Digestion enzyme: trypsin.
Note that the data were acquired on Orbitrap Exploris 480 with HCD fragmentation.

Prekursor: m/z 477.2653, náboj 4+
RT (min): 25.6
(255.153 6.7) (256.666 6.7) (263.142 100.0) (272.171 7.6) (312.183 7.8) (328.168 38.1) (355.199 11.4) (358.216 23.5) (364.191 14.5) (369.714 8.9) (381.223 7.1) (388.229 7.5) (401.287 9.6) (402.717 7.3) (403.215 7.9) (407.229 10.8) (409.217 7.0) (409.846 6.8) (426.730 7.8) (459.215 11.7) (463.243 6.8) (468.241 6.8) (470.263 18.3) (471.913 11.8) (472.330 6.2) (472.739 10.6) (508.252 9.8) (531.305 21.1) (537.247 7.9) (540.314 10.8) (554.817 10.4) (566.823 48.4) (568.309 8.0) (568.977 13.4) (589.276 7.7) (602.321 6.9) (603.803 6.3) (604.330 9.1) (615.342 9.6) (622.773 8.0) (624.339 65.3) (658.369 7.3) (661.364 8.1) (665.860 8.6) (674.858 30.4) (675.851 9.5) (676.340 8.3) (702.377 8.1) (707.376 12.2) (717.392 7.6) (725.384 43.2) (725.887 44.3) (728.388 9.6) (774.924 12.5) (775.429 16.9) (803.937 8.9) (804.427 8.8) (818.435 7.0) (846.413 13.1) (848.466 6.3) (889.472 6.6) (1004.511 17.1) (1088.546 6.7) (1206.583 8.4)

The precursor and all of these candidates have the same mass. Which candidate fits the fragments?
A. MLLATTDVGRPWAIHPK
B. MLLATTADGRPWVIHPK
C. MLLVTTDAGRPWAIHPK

It is C, MLLVTTDAGRPWAIHPK. Per candidate, the matched b and y ions number 5 for A, 4 for B and 9 for C.

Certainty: 0.99
Fragment annotation:
- b3, 358.216
- y3-NH3, 364.191
- y3, 381.223
- y9 2+, 531.305
- b5-H2O, 540.314
- y10 2+, 566.823
- y11 2+, 624.339
- y12-H2O 2+, 665.860
- y12 2+, 674.858
- internal-PWAIHP, 702.377
- y13 2+, 725.384
- y13 2+ M+1, 725.887
- y14 2+, 774.924
- y14 2+ M+1, 775.429
- y7, 848.466